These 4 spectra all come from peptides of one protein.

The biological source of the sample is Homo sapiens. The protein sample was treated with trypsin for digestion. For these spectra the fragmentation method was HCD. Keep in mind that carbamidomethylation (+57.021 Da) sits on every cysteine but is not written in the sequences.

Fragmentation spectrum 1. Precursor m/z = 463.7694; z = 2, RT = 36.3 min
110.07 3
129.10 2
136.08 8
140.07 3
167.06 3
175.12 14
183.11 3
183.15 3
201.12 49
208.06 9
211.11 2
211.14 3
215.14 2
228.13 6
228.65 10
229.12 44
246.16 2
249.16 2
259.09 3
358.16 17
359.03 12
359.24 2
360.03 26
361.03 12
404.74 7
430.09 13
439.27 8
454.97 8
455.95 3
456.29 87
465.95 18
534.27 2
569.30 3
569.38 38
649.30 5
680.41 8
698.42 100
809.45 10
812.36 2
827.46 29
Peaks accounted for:
y1 175.12
y2 246.16
y3 359.24
y4 456.29
y4²⁺ 228.65
y5 569.38
y6 698.42
y7 827.46
b2 229.12
b3 358.16
y4-NH3 439.27
y6-H2O 680.41
y7-H2O 809.45
b2-H2O 211.11
a2 201.12
internal-LP-CO 183.15
internal-LP 211.14
internal-Q(deam)E 259.09
Best hit: VQ(deam)ELPLAR (confident, 99%)

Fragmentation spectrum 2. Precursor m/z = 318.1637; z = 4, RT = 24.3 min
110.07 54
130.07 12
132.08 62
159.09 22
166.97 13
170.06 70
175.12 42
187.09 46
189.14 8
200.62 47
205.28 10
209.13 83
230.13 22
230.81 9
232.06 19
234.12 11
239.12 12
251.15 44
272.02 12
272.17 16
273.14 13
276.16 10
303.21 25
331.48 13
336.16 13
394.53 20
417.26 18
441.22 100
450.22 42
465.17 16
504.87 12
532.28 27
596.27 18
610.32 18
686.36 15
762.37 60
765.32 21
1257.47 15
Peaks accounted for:
y1 175.12
y2 303.21
y3 417.26
y3²⁺ 209.13
y4 532.28
y6 762.37
y7²⁺ 450.22
y3-NH3²⁺ 200.62
y7-H2O²⁺ 441.22
a2 230.13
internal-HT 239.12
internal-IH 251.15
imm(H) 110.07
imm(W) 159.09
Best hit: AWIHTEDNKR (confident, 99%)

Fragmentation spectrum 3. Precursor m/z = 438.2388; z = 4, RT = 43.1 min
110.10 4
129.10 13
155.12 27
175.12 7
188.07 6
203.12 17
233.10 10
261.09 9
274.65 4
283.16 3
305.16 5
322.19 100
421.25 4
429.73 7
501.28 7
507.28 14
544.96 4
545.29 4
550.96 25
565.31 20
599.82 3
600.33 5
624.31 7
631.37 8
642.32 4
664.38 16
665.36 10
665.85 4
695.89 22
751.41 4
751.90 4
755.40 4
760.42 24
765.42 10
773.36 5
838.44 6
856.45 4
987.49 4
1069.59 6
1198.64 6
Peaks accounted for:
y1 175.12
y2 322.19
y4 565.31
y4²⁺ 283.16
y5 664.38
y6 765.42
y10²⁺ 631.37
y10³⁺ 421.25
y11²⁺ 695.89
y12²⁺ 760.42
y12³⁺ 507.28
y13³⁺ 550.96
y2-NH3 305.16
y4-NH3²⁺ 274.65
y12-H2O²⁺ 751.41
y12-NH3²⁺ 751.90
a2 203.12
internal-ME-CO 233.10
internal-ME 261.09
Best hit: VMEEIRNLTVKDFR (confident, 99%)

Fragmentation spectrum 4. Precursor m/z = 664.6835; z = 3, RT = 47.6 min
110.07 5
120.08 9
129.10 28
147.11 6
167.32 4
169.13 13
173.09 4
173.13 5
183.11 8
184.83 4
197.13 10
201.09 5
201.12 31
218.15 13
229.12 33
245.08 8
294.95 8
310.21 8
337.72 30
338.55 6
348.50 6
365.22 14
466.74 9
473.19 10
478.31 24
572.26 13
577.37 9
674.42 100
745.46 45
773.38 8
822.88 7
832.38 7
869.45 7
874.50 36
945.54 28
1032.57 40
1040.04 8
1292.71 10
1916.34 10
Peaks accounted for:
y1 147.11
y2 218.15
y3 365.22
y3²⁺ 183.11
y4 478.31
y5 577.37
y6 674.42
y6²⁺ 337.72
y7 745.46
y8 874.50
y9 945.54
y10 1032.57
y12 1292.71
b2 229.12
b4 473.19
b5 572.26
y1-H2O 129.10
a2 201.12
internal-PV-CO 169.13
internal-AE-CO 173.09
internal-PV 197.13
internal-AE 201.09
internal-DE 245.08
internal-PVL 310.21
imm(F) 120.08
Best hit: LDEDVKM(ox)ISAEAPVLFAK (confident, 99%)

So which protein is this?
Nuclear transcription factor Y subunit gamma (NFYC, Q13952).

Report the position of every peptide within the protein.
VMEEIRNLTVKDFR (26-39), VQELPLAR (40-47), LDEDVKMISAEAPVLFAK (54-71), AWIHTEDNKR (84-93).

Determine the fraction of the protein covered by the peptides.
11% of the protein: 50 of 458 residues.